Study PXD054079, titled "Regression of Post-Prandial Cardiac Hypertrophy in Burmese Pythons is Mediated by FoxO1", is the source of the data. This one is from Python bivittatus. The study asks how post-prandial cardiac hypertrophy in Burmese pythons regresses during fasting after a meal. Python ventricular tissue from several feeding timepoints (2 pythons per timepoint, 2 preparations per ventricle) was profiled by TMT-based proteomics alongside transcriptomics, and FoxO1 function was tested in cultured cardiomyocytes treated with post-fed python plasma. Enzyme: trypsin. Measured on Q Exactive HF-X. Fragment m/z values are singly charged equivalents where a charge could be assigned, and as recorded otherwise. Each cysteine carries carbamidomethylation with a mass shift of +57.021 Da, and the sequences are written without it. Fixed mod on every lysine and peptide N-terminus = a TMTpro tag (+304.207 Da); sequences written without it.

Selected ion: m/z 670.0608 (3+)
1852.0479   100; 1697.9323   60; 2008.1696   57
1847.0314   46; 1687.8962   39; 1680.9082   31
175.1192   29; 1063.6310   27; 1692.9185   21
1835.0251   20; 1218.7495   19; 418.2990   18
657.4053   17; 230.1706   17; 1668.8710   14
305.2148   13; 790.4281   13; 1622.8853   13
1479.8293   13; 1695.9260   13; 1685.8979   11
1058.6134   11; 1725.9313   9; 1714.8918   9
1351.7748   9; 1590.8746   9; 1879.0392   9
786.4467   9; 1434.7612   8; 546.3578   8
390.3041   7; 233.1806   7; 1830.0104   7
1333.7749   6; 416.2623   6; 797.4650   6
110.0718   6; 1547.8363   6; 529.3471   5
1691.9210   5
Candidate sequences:
#1 LQEDKEQIQLR | 0.99
PTMs: only the fixed ones | Formula: C75[13C]14H152N20[15N]4O27 | Precursor mass error: -0.2 ppm | Intensity explained: 32% | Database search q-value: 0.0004 | Source protein: Plectin isoform X1 (LOC103048428, A0A9F3QTW4) | Protein positions: 2346-2356 | Residues whose order the peaks leave open: Q9-L10
Fragment assignments: y1 (175.1192), cleaved tag (305.2148), a1 (390.3041), y3 (416.2623), b1 (418.2990), y4 (529.3471), b2 (546.3578), y5 (657.4053), y6 (786.4467), b4 (790.4281), y7 (1218.7495), y8 (1333.7749), b6 (1351.7748), b7 (1479.8293), y10 (1590.8746), precursor (2008.1696)